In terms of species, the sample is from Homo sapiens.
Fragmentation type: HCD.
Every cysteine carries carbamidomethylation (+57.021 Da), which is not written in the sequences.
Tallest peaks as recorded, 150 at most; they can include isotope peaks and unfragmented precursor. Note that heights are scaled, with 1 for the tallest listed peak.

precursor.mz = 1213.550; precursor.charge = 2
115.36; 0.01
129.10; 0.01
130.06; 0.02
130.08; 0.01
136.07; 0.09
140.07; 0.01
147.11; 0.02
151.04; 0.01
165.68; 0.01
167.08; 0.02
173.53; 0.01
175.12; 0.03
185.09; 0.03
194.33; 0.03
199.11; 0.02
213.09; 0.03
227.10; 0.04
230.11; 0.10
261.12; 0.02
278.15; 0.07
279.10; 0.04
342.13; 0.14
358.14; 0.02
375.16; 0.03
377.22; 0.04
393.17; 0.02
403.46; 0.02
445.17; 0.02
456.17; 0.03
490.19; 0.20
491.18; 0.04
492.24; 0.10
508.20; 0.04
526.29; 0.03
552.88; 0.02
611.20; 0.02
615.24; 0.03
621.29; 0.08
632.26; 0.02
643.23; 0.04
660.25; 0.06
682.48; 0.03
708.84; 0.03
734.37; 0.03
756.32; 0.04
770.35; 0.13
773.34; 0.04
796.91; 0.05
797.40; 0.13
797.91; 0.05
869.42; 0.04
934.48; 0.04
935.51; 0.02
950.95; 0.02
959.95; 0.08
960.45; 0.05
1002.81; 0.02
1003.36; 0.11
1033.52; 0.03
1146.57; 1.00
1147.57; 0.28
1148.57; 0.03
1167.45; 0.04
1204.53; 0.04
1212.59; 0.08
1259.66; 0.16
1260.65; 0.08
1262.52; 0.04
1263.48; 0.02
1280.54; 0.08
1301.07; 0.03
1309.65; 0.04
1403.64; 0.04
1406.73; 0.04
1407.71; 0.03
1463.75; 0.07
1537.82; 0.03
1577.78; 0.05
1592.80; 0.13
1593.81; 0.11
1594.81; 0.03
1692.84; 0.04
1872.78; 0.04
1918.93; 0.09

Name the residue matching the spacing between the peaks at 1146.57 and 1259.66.
Spacing 113.09 -> leucine or isoleucine (L/I), residue mass 113.08.

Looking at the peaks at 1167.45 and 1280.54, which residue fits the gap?
The spacing comes out at 113.09. That corresponds to leucine or isoleucine (L/I), residue mass 113.08.

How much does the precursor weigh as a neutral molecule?
By the relation M = (m/z − 1.00728) × 2, M is 2425.085 Da.

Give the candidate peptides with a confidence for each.
QTYDPEDNGFIPDSLLEDVMK - high, 99%

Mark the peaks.
1146.57 y(10), 1147.57 y(10) isotope, 490.19 b(4)-H2O, 1259.66 y(11), 342.13 internal-DPE, 1003.36 b(9)-NH3, 492.24 y(4), 230.11 b(2), 136.07 imm Y, 1918.93 y(17), 621.29 y(5), 959.95 y(17) 2+, 1280.54 b(11), 278.15 y(2), 1463.75 y(13), 1577.78 y(14), 960.45 y(17) 2+ isotope, 934.48 y(8), 491.18 b(4)-NH3, 377.22 y(3), 227.10 internal-PE, 1167.45 b(10), 1406.73 y(12), 1262.52 b(11)-H2O, 1204.53 precursor-H2O 2+, 279.10 internal-YD, 1692.84 y(15), 508.20 b(4), 213.09 b(2)-NH3, 734.37 y(6), 526.29 internal-PDSLL, 1148.57 y(10) 2nd isotope, 375.16 b(3)-H2O, 456.17 internal-PEDN, 950.95 y(17)-H2O 2+, 1263.48 b(11)-NH3, 393.17 b(3), 261.12 y(2)-NH3, 147.11 y(1), 199.11 internal-PE-CO, 129.10 y(1)-H2O, 130.08 y(1)-NH3